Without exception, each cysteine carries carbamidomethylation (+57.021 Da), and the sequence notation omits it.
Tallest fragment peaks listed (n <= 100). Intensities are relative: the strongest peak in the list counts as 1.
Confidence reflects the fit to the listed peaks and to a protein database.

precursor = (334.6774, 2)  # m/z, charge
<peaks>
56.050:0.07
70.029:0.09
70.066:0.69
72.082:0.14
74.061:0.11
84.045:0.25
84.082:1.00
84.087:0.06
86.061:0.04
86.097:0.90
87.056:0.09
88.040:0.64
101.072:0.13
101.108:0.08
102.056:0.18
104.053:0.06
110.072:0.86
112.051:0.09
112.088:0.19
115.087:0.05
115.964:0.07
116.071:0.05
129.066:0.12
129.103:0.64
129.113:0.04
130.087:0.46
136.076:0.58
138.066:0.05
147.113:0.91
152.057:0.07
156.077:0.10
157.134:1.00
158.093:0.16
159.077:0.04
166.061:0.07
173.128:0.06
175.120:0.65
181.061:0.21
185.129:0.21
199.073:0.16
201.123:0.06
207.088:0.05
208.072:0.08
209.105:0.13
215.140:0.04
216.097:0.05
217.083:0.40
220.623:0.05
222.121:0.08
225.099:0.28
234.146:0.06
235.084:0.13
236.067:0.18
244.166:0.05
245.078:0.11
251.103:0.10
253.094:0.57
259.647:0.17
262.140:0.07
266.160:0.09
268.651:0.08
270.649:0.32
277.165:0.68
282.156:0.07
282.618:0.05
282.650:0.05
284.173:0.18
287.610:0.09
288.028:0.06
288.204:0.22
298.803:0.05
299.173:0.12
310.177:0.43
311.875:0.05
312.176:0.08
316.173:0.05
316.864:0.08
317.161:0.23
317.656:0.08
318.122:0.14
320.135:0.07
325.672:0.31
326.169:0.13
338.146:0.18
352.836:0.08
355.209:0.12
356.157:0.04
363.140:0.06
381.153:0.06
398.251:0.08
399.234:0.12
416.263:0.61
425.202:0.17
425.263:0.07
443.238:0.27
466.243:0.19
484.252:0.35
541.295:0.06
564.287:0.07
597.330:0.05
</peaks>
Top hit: GAPPGNR (0.60)
Peak assignments: 70.07: immonium P; 87.06: immonium N; 101.07: a2; 112.09: immonium R-NH3; 129.07: b2; 129.11: immonium R; 158.09: y1-NH3; 175.12: y1; 222.12: y4^2; 270.65: y5^2; 325.67: precursor-H2O^2; 443.24: y4

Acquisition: Sample organism: Homo sapiens. Sample details: treatment: vehicle (DMSO); time: 7 h; method: label-free. Protease for the digest: trypsin. Spectra were acquired by HCD fragmentation.